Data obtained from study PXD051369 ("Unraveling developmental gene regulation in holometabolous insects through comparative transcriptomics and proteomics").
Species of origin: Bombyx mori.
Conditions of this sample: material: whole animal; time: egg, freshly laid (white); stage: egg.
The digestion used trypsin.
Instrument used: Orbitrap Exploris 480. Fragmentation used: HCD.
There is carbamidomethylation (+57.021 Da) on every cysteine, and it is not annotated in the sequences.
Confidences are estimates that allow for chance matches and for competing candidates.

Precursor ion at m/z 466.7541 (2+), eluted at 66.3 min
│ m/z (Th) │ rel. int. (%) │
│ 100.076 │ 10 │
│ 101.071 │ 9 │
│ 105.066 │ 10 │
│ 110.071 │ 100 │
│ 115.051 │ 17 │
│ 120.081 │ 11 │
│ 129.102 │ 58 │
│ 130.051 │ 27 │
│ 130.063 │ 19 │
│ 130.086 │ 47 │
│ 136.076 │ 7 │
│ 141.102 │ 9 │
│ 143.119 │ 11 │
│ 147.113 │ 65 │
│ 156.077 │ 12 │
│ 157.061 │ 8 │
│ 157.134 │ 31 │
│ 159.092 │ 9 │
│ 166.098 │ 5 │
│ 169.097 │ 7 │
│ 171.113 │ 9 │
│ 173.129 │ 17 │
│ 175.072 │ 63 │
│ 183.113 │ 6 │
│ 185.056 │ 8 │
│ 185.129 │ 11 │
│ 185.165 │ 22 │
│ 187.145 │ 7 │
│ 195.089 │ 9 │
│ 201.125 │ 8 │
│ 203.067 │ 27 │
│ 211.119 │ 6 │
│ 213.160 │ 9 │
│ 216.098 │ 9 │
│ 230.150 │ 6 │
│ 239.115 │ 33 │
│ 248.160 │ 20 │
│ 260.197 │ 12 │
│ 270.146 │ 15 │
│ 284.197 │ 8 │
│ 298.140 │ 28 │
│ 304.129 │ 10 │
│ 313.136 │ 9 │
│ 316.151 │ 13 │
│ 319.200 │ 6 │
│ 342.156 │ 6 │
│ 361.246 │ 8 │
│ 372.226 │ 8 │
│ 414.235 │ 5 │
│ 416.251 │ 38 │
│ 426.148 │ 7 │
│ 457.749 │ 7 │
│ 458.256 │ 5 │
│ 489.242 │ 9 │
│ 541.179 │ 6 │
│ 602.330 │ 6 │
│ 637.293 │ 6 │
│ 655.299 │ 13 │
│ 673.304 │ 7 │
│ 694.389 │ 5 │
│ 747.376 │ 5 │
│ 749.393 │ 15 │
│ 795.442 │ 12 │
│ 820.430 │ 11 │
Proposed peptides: {"HTFWTLK": "confident, 99%"}
Calculated mass: 931.4916 Da | Mass error: +2.2 ppm | Share of listed intensity explained: 38% | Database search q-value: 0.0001 | Species: Bombyx mori | Stretches of unproven order: F3-W4
Fragment matches:
- y1 +K, 147.113
- y2 +L, 260.197
- y3 +T, 361.246
- y5 +FW, 694.389
- y6 +T, 795.442
- b2 +HT, 239.115
- b5 +FWT, 673.304
- y1-H2O, 129.102
- y1-NH3, 130.086
- b5-H2O, 655.299
- a2, 211.119
- precursor-H2O^2, 457.749
- imm(H), 110.071
- imm(F), 120.081
- imm(W), 159.092